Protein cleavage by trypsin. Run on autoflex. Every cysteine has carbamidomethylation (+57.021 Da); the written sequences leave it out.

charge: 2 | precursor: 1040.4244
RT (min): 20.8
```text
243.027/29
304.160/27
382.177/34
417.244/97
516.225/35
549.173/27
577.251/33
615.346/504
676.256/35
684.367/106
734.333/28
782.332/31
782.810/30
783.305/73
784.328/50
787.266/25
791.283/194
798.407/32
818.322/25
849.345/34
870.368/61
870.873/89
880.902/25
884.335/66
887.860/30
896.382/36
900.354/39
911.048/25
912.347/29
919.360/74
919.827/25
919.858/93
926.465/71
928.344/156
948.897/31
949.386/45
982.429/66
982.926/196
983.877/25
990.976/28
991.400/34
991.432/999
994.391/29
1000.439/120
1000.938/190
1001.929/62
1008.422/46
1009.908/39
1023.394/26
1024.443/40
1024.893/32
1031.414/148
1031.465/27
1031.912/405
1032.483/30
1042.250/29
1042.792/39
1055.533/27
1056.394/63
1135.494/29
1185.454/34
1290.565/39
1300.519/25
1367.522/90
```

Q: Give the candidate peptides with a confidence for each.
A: LEASDCDHQQNS[+79.9663]PTLER - 0.99

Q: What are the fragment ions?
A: 304.160 = y2; 417.244 = y3; 516.225 = b5; 615.346 = y5; 676.256 = b6; 684.367 = y6-H3PO4; 782.332 = y6; 782.810 = y12++; 783.305 = b14-H3PO4++; 791.283 = b7; 798.407 = y7-H3PO4; 870.368 = y15-H3PO4++; 870.873 = y15-H3PO4++ isotope; 896.382 = y7; 919.360 = y15++; 919.858 = y15++ isotope; 926.465 = y8-H3PO4; 928.344 = b8; 983.877 = y16++; 991.432 = parent-H3PO4++; 1024.443 = y8; 1031.414 = parent-H2O++; 1031.912 = parent-NH3++; 1056.394 = b9; 1367.522 = b12-H3PO4

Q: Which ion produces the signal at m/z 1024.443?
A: The peak at m/z 1024.443 is y8: the last 8 residues (QNSPTLER), charge 1+.